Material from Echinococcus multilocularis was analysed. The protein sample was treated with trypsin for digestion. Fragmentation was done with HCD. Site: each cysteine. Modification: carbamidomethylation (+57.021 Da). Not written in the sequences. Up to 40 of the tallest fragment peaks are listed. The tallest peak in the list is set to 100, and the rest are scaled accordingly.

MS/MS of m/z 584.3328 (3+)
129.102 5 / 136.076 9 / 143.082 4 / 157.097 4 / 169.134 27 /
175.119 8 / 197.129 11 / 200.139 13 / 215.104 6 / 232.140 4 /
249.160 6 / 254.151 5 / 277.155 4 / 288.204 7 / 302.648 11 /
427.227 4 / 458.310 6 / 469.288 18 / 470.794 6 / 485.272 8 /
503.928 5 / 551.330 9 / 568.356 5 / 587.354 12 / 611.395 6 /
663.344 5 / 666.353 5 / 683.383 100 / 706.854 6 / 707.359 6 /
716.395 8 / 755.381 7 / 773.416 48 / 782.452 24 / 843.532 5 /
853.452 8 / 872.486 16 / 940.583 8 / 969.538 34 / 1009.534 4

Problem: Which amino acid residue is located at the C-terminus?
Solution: The residue is arginine (R).

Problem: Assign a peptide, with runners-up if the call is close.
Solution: RAGAIVDVPVGEELLGR [0.99]

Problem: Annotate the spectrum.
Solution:
129.102 → int VG-CO
157.097 → int VG
169.134 → int VP-CO
175.119 → y1
197.129 → int VP
215.104 → int VD
232.140 → y2
254.151 → int PVG
458.310 → y4
469.288 → b5
485.272 → y9^2+
551.330 → b6-NH3
568.356 → b6
587.354 → y5
666.353 → b7-NH3
683.383 → b7
716.395 → y6
773.416 → y7
782.452 → b8
872.486 → y8
969.538 → y9

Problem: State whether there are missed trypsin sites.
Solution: 1, located after R1.

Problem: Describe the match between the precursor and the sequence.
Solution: Calculated m/z 584.3319 implies an error of +1.6 ppm.

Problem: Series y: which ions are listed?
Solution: y1, y2, y4, y5, y6, y7, y8 and y9.